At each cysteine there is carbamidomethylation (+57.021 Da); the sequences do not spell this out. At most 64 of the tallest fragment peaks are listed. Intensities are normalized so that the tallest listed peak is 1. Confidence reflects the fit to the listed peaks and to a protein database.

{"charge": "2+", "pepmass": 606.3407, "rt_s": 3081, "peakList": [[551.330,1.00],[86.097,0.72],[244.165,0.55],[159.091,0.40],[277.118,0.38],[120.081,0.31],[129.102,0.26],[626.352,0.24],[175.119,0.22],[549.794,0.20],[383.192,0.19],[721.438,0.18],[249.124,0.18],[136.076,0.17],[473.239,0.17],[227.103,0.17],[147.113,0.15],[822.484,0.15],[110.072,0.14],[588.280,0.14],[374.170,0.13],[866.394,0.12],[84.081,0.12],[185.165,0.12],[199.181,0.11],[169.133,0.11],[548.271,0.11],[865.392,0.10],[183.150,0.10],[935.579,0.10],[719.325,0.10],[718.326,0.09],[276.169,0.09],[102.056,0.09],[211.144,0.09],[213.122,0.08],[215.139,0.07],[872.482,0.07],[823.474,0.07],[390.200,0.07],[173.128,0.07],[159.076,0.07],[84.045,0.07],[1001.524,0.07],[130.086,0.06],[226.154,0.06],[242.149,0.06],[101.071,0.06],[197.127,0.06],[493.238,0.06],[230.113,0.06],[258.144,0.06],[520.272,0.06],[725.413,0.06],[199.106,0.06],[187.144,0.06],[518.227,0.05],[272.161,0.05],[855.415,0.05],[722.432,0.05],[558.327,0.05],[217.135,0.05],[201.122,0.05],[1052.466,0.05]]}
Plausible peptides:
  IPEFVPIGDPK (confidence 90%)
Theoretical neutral mass: 1210.6598 Da | Error: +5.8 ppm | Cleavages seen: 7 of 10 | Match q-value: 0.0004
Peaks accounted for:
  86.10 immonium L/I
  244.17 y2
  120.08 immonium F
  129.10 y1-H2O
  626.35 y6
  549.79 y10^2+
  383.19 internal PIGD
  473.24 internal PEFV
  147.11 y1
  374.17 internal PEF
  84.08 immonium K-NH3
  183.15 a2
  102.06 immonium E
  211.14 b2
  872.48 y8
  84.05 immonium E-H2O
  1001.52 y9
  130.09 y1-NH3
  226.15 y2-H2O
  725.41 y7

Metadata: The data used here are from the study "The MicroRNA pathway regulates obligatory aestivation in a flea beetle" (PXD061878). The material is from Psylliodes chrysocephalus. Recorded for this sample: material: whole body, adult females (pool of 4). Enzymatic digestion was performed using trypsin. Tandem mass spectra were obtained on Q Exactive by means of HCD fragmentation.